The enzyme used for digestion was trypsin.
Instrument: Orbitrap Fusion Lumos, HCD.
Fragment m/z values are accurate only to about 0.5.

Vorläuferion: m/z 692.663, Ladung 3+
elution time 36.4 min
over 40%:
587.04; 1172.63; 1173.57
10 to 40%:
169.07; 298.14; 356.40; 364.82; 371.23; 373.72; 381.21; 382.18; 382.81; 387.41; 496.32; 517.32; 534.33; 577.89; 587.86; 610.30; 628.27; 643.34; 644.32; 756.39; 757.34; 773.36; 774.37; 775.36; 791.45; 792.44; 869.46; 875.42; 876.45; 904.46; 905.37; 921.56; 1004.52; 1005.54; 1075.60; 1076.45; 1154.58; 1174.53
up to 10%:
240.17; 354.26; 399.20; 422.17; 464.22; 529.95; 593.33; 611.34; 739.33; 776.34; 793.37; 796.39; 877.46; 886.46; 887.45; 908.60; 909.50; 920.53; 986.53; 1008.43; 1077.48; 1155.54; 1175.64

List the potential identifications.
EKQNQYIPAETMFDSFK - 99%

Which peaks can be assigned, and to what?
240.17 -> b2-H2O+ | 381.21 -> y3+ | 496.32 -> y4+ | 587.04 -> y10++ | 610.30 -> b5-H2O+ | 628.27 -> b5+ | 643.34 -> y5+ | 644.32 -> y5+ M+1 | 756.39 -> y6-H2O+ | 773.36 -> b6-H2O+ | 774.37 -> y6+ | 775.36 -> y6+ M+1 | 875.42 -> y7+ | 876.45 -> y7+ M+1 | 886.46 -> b7-H2O+ | 887.45 -> b7-NH3+ | 904.46 -> b7+ | 905.37 -> b7+ M+1 | 1004.52 -> y8+ | 1005.54 -> y8+ M+1 | 1075.60 -> y9+ | 1076.45 -> y9+ M+1 | 1154.58 -> y10-H2O+ | 1155.54 -> y10-H2O+ M+1 | 1172.63 -> y10+ | 1173.57 -> y10+ M+1

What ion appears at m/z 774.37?
m/z: 774.37 | Ion: y6+ | Description: the last 6 residues (MFDSFK), charge 1+

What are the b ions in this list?
b5 and b7.